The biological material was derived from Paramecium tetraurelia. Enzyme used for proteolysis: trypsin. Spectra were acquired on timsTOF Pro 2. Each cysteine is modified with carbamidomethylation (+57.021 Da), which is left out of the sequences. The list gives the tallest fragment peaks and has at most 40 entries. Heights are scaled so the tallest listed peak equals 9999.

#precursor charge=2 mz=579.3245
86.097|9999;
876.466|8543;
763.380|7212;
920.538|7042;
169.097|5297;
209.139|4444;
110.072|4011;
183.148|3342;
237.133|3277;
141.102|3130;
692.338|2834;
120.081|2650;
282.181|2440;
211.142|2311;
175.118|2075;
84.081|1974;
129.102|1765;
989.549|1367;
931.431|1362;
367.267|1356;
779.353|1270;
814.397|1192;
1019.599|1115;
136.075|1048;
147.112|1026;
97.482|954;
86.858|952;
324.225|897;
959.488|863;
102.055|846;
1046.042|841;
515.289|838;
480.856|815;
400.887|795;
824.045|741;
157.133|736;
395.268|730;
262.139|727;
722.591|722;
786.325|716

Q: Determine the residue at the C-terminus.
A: K, lysine.

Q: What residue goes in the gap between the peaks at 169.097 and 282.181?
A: Difference 113.084, in line with leucine or isoleucine (L/I) (residue mass 113.084).

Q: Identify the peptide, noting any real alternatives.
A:
#1 APIIAISTEDK: almost certain, 99%

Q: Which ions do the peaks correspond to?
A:
| m/z | ion |
|---|---|
| 86.097 | imm L/I |
| 876.466 | y_8 |
| 763.380 | y_7 |
| 169.097 | b_2 |
| 183.148 | int. PI-CO |
| 141.102 | a_2 |
| 692.338 | y_6 |
| 282.181 | b_3 |
| 211.142 | int. PI |
| 84.081 | imm K-NH3 |
| 129.102 | y_1-H2O |
| 989.549 | y_9 |
| 367.267 | a_4 |
| 147.112 | y_1 |
| 324.225 | int. PII |
| 102.055 | imm E |
| 395.268 | b_4 |
| 262.139 | y_2 |

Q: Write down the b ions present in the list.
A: b2, b3 and b4.

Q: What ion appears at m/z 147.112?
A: m/z 147.112 is due to y_1, that is, the last residue (K), charge 1+.

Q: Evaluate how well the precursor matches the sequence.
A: +0.4 ppm, based on a calculated m/z of 579.3243.

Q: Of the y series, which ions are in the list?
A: y1, y2, y6, y7, y8 and y9.